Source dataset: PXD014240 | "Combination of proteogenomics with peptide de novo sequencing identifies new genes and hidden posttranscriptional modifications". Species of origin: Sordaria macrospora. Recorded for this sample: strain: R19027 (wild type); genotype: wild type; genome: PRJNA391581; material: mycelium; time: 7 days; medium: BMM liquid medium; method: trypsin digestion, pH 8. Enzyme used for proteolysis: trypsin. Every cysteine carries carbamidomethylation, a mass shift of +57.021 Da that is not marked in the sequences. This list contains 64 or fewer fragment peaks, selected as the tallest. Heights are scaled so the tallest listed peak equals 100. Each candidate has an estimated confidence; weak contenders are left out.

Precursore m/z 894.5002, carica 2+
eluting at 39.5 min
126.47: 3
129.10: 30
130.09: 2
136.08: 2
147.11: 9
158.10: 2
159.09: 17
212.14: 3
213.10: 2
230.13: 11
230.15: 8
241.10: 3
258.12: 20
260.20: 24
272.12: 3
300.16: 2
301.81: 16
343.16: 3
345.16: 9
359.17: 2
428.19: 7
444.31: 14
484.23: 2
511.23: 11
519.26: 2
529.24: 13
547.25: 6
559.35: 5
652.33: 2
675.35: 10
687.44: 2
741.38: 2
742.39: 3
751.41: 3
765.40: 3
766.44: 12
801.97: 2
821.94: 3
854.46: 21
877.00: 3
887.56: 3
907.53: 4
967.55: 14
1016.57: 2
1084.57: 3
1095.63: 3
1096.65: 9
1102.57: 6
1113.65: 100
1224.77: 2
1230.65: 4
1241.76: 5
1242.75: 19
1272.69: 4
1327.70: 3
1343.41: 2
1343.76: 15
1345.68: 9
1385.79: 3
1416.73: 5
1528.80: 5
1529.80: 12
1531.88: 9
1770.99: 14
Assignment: WASTTKPESLKDAILK
Confidence: high
Other candidates: none close
Chemical formula: C81H134N20O25
Theoretical neutral mass: 1786.9829 Da
Matched intensity: 56%
Backbone bonds with an ion: 10 of 15
Protein: Glutathione peroxidase (SMACR_06594, A0A8S8ZXK0)
Residues: 205-220
Order not fixed by the main ion series: W1-A2, P7-E8, S9-L10, A13-I14
Assignments: 129.10 y(1)-H2O, 130.09 y(1)-NH3, 147.11 y(1), 159.09 W immonium, 212.14 TK-H2O internal, 230.13 a(2), 230.15 TK internal, 258.12 b(2), 260.20 y(2), 300.16 DAI internal, 345.16 b(3), 428.19 b(4)-H2O, 444.31 y(4), 519.26 a(5), 529.24 b(5)-H2O, 547.25 b(5), 559.35 y(5), 675.35 b(6), 687.44 y(6), 887.56 y(8), 1113.65 y(10), 1241.76 y(11), 1528.80 b(14)